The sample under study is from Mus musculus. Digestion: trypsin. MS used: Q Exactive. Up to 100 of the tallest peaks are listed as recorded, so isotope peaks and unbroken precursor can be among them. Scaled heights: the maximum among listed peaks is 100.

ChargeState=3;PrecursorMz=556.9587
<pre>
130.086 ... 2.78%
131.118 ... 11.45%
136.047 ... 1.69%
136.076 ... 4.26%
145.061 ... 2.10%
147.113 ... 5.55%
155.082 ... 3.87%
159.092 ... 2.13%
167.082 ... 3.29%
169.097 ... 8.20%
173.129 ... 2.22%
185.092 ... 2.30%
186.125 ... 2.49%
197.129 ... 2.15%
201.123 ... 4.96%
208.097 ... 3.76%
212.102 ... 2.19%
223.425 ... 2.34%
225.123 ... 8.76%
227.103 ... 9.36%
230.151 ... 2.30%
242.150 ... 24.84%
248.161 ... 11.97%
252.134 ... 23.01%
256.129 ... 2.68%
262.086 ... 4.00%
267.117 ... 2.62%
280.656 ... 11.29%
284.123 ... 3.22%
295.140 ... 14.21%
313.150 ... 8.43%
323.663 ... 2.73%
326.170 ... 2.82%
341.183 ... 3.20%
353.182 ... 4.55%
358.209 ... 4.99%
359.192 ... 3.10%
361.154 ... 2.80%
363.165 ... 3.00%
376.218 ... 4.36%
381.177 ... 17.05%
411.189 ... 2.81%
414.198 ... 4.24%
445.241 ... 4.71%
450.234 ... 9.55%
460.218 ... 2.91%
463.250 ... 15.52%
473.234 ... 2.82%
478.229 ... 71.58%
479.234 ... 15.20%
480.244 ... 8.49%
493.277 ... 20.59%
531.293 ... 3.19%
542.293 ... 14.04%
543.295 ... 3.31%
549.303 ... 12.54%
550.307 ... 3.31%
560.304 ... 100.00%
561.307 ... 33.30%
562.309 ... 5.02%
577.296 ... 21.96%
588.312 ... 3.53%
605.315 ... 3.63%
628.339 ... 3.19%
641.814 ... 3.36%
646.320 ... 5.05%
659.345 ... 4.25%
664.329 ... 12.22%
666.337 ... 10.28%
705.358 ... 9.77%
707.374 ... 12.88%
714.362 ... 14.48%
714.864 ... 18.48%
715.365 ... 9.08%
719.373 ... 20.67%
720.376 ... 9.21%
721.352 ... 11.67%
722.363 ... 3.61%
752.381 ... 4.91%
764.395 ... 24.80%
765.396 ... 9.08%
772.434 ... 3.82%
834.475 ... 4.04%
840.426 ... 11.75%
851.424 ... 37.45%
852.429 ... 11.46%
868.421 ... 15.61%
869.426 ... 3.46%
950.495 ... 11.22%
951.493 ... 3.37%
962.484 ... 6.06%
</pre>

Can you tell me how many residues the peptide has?
Residues: 16.

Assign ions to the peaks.
130.09 (y1-NH3), 145.06 (internal SG), 147.11 (y1), 155.08 (internal PG), 167.08 (internal PS-H2O), 185.09 (internal PS), 225.12 (b2-NH3), 227.10 (internal PE), 230.15 (y2-H2O), 242.15 (b2), 248.16 (y2), 252.13 (internal PPG), 280.66 (y5(2+)), 284.12 (internal GPE), 295.14 (internal PSQ-H2O), 313.15 (internal PSQ), 326.17 (internal PEV), 358.21 (y3-H2O), 359.19 (y3-NH3), 376.22 (y3), 381.18 (internal PGPE), 414.20 (internal PSQT), 445.24 (y4-H2O), 460.22 (internal FPSQ), 463.25 (y4), 478.23 (internal PPGPE), 479.23 (internal PPGPE iso1), 480.24 (internal PGPEV), 493.28 (b5), 542.29 (y5-H2O), 543.30 (y5-H2O iso1), 560.30 (y5), 561.31 (y5 iso1), 562.31 (y5 iso2), 577.30 (internal PPGPEV), 705.36 (y14-H2O(2+)), 707.37 (y6), 714.36 (y14(2+)), 714.86 (y14(2+) iso1), 715.37 (y14(2+) iso2), 719.37 (b7), 720.38 (b7 iso1), 764.40 (y7), 765.40 (y7 iso1), 851.42 (y8), 852.43 (y8 iso1), 950.50 (y9), 951.49 (y9 iso1)

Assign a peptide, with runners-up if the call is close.
  LQPPGPEVSGFPSQTK	0.99

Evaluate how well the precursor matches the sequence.
theoretical_mz=556.9579; error=+1.4 ppm.

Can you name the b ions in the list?
b2, b5 and b7.

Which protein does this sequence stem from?
Myotilin (Myot, Q9JIF9), residues 21 to 36.